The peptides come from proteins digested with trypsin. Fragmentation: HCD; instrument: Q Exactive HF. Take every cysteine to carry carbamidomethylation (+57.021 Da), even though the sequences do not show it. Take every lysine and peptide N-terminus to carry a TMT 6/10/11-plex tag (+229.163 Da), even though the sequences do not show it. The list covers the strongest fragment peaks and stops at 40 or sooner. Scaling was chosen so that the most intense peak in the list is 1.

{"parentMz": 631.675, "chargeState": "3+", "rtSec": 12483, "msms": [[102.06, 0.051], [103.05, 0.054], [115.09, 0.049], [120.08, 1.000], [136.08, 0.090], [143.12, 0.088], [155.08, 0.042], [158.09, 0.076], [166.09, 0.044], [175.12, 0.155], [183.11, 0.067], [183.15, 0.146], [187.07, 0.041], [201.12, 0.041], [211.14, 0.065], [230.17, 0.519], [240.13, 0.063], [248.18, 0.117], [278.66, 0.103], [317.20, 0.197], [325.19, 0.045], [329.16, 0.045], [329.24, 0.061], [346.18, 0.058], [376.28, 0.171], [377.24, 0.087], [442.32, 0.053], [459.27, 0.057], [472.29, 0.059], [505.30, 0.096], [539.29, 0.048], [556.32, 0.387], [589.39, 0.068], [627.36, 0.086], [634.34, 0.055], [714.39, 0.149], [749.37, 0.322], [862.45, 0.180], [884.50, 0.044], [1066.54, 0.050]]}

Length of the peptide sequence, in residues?
It contains 15 residues.

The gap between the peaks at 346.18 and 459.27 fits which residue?
The residue mass of leucine or isoleucine (L/I) is 113.08, which matches the gap of 113.09.

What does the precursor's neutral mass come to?
From (m/z − 1.00728) × 3 we get 1892.003 Da.

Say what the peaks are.
immonium E at 102.06; immonium F at 120.08; y1-17 at 158.09; y1 at 175.12; int(LS-18) at 183.11; int(PL-28) at 183.15; int(LS) at 201.12; int(PL) at 211.14; cleaved tag at 230.17; y5^2 at 278.66; int(PLN) at 325.19; y3-17 at 329.16; y3 at 346.18; b1 at 377.24; y4 at 459.27; b2 at 505.30; y5-17 at 539.29; y5 at 556.32; y6 at 627.36; b3 at 634.34; y7 at 714.39; b4 at 749.37; b5 at 862.45; y9 at 884.50; b7 at 1066.54

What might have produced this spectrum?
FQEDLFGLSAPLNGR
Confidence: 99%

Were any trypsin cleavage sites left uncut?
Missed sites: 0.

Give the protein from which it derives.
Serine--tRNA ligase (EHUX00137_LOCUS40699, A0A6V2WQE6), residues 302 to 316.

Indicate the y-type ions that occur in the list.
y1, y3, y4, y5, y6, y7 and y9.